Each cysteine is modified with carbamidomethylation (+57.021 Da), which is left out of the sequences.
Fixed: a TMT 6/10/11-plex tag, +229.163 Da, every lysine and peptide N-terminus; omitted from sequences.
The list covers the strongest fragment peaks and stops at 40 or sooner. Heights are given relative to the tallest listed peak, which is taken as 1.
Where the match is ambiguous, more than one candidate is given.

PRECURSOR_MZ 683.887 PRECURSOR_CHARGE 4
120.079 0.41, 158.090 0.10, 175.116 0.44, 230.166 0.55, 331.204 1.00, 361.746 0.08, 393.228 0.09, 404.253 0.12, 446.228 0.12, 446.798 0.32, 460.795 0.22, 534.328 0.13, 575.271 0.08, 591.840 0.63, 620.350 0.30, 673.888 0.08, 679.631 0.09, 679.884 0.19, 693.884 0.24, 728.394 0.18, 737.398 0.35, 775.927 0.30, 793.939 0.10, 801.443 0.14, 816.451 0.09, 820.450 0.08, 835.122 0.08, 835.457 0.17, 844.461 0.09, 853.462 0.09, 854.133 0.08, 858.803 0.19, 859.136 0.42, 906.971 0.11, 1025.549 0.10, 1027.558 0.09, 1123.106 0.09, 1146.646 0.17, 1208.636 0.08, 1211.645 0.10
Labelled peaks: 175.116 y1 +R; 331.204 y3 +GV; 446.228 y4 +D; 575.271 y5 +E; 1146.646 y8 +TLK; 673.888 y10^2 +SI; 775.927 y12^2 +GF; 906.971 y14^2 +FN[Deamidated]; 393.228 b1 +Y; 404.253 b3^2 +KG; 460.795 b4^2 +I; 534.328 b5^2 +F; 591.840 b6^2 +N[Deamidated]; 620.350 b7^2 +G; 693.884 b8^2 +F; 737.398 b9^2 +S; 793.939 b10^2 +I; 844.461 b11^2 +T; 801.443 b15^3; 820.450 b16^3 +G; 158.090 y1-NH3; 728.394 b9-H2O^2; 835.457 b11-H2O^2; 679.631 parent-NH3^4; 120.079 immonium F; 230.166 cleaved tag; 679.884 parent-NH3^4 isotope
Likeliest peptide: YKGIFN[Deamidated]GFSITLKEDGVR (confidence 99%)
PTMs: deamidation on N6; Monoisotopic mass: 2731.5517 Da; Cleavages seen: 15 of 17; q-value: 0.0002; Residues whose order the peaks leave open: K2-G3, L12-K13

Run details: The sample was prepared from Mus musculus. The sample: run type: fraction series; material: striatum; mixed conditions: vehicle + L-dopa and sitagliptin + L-dopa; fraction: fraction 03. Cleaved with trypsin. Spectra were recorded on Orbitrap Exploris 240 using HCD fragmentation.